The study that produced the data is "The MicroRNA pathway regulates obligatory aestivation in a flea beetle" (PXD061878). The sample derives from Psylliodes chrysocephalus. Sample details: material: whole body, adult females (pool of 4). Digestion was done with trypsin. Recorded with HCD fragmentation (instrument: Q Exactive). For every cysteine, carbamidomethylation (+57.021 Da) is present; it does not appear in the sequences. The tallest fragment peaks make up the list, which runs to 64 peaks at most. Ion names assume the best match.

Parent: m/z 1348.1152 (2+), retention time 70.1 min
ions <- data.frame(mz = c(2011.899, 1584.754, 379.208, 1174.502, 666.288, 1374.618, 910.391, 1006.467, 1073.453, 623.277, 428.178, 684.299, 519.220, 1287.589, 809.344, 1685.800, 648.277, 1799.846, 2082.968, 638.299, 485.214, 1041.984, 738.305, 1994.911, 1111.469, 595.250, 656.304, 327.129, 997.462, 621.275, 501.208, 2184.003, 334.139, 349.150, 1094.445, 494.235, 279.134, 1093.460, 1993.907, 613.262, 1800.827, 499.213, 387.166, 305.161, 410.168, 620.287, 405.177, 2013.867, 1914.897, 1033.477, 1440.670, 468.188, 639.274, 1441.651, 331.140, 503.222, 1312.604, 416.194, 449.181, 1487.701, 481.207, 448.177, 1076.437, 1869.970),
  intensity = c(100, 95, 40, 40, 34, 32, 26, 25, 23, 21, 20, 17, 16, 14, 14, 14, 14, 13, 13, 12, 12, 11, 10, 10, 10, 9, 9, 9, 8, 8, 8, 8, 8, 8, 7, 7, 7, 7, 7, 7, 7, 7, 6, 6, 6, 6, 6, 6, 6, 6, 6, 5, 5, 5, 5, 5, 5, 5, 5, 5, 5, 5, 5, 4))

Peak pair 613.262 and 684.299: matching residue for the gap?
The residue matching the gap of 71.037 is alanine (A), residue mass 71.037.

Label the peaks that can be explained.
379.208  y3+ +GFR
494.235  y4+ +N(deam)
623.277  y5+ +E
738.305  y6+ +D
809.344  y7+ +A
910.391  y8+ +T
1073.453  y9+ +Y
1174.502  y10+ +T
1287.589  y11+ +L
1374.618  y12+ +S
1487.701  y13+ +I
1584.754  y14+ +P
1685.800  y15+ +T
1799.846  y16+ +N
1006.467  y18++ +PD
2082.968  y19+ +A
1041.984  y19++
2184.003  y20+ +T
349.150  b4+
613.262  b6+ +YT
684.299  b7+ +A
1111.469  b11+
305.161  y2-NH3+
1993.907  y18-H2O+
1994.911  y18-NH3+
997.462  y18-H2O++
1033.477  y19-NH3++
331.140  b4-H2O+
595.250  b6-H2O+
666.288  b7-H2O+
1093.460  b11-H2O+
1094.445  b11-NH3+
656.304  a7+
327.129  internal PDN
428.178  internal PDNT

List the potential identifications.
GGFSYTAPDNTPISLTYTADEN(deam)GFR (confidence 0.99)